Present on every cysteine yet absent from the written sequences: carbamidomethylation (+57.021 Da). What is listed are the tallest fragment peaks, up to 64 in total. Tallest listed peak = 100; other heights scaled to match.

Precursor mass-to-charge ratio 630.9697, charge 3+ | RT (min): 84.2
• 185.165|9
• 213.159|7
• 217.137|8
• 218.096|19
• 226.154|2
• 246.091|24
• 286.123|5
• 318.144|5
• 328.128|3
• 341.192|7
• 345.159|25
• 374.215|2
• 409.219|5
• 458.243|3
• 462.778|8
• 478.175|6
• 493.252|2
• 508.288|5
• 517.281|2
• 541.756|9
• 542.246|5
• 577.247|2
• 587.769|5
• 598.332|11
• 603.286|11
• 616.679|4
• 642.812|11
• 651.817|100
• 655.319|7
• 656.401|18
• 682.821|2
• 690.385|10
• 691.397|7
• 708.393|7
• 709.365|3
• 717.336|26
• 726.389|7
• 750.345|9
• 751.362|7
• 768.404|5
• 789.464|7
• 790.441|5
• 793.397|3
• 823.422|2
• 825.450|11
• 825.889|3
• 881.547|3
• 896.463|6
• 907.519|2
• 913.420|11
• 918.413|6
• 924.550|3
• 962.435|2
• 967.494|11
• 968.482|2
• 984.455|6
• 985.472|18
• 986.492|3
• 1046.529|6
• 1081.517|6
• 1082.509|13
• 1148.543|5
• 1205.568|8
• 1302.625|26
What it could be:
#1 NMVIMPGYCVQGTVGHK | high
Theoretical neutral mass: 1889.8950 Da; Precursor error: -4.1 ppm; Source protein: Integrator complex subunit 11 (INTS11, Q5TA45); Protein positions: 346-362; Order not fixed by the main ion series: N1-M2, G12-V14, G15-K17
Assigned peaks:
• 185.165|9 int. VI-CO
• 213.159|7 int. VI
• 217.137|8 none
• 218.096|19 a2
• 226.154|2 none
• 246.091|24 b2
• 286.123|5 int. MPG
• 318.144|5 int. PGY
• 328.128|3 b3-NH3
• 341.192|7 y3
• 345.159|25 b3
• 374.215|2 none
• 409.219|5 none
• 458.243|3 b4
• 462.778|8 none
• 478.175|6 int. PGYC
• 493.252|2 y9^2+
• 508.288|5 none
• 517.281|2 none
• 541.756|9 none
• 542.246|5 none
• 577.247|2 int. PGYCV
• 587.769|5 none
• 598.332|11 y6
• 603.286|11 y11^2+
• 616.679|4 none
• 642.812|11 y12-H2O^2+
• 651.817|100 y12^2+
• 655.319|7 none
• 656.401|18 none
• 682.821|2 none
• 690.385|10 none
• 691.397|7 none
• 708.393|7 none
• 709.365|3 y7-NH3
• 717.336|26 y13^2+
• 726.389|7 y7
• 750.345|9 none
• 751.362|7 none
• 768.404|5 none
• 789.464|7 none
• 790.441|5 none
• 793.397|3 none
• 823.422|2 y15^2+
• 825.450|11 y8
• 825.889|3 none
• 881.547|3 none
• 896.463|6 none
• 907.519|2 none
• 913.420|11 none
• 918.413|6 none
• 924.550|3 none
• 962.435|2 none
• 967.494|11 none
• 968.482|2 none
• 984.455|6 none
• 985.472|18 none
• 986.492|3 none
• 1046.529|6 none
• 1081.517|6 none
• 1082.509|13 none
• 1148.543|5 y10
• 1205.568|8 y11
• 1302.625|26 y12

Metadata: Taxon: Homo sapiens. A methods benchmark asking whether a fast online 2D SCX-RP UHPLC-MS/MS workflow can match or beat long-gradient 1D RP UHPLC-MS/MS for proteome coverage, given total analysis time and sample amount. A human cell lysate digest was analysed by 1D runs with gradients from 45 to 600 min in triplicate, and by 2D runs with short or long gradients over SCX salt-step fractions. Sample details: run type: fraction series; material: cell lysate tryptic digest; method: 2D SCX-RP UHPLC-MS/MS, long gradients; fraction: SCX 100 mM salt step. Digestion of the proteins employed trypsin. MS2 fragmentation method: HCD.